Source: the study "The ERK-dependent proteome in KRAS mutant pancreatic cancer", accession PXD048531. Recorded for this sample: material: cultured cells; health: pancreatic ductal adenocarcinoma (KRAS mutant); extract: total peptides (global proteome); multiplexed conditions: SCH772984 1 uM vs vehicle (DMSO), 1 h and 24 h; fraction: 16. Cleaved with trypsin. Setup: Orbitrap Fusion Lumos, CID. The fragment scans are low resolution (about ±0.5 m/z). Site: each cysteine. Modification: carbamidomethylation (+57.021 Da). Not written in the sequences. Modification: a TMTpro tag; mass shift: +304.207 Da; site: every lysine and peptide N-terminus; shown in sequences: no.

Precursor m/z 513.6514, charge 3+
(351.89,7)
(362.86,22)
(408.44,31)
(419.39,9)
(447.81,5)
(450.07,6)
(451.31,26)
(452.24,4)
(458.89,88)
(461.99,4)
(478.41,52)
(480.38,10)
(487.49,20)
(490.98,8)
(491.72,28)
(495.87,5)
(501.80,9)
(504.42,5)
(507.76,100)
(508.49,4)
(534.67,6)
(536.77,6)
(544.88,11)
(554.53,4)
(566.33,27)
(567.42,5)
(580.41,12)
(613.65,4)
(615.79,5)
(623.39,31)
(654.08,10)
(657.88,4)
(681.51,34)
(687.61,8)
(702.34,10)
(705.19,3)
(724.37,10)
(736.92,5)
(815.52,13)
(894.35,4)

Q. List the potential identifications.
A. GNLLLTGDK [99%]

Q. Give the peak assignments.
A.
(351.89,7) b4 2+
(362.86,22) y4 2+
(408.44,31) b5 2+
(419.39,9) y5 2+
(447.81,5) unassigned
(450.07,6) unassigned
(451.31,26) y1
(452.24,4) y1 isotope
(458.89,88) b6 2+
(461.99,4) unassigned
(478.41,52) b7-H2O 2+
(480.38,10) unassigned
(487.49,20) b7 2+
(490.98,8) unassigned
(491.72,28) unassigned
(495.87,5) unassigned
(501.80,9) unassigned
(504.42,5) unassigned
(507.76,100) precursor-H2O 3+
(508.49,4) unassigned
(534.67,6) unassigned
(536.77,6) unassigned
(544.88,11) b8 2+
(554.53,4) unassigned
(566.33,27) y2
(567.42,5) y2 isotope
(580.41,12) y8-H2O 2+
(613.65,4) unassigned
(615.79,5) unassigned
(623.39,31) y3
(654.08,10) unassigned
(657.88,4) unassigned
(681.51,34) unassigned
(687.61,8) unassigned
(702.34,10) b4
(705.19,3) unassigned
(724.37,10) y4
(736.92,5) unassigned
(815.52,13) b5
(894.35,4) unassigned

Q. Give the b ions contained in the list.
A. b4, b5, b6, b7 and b8.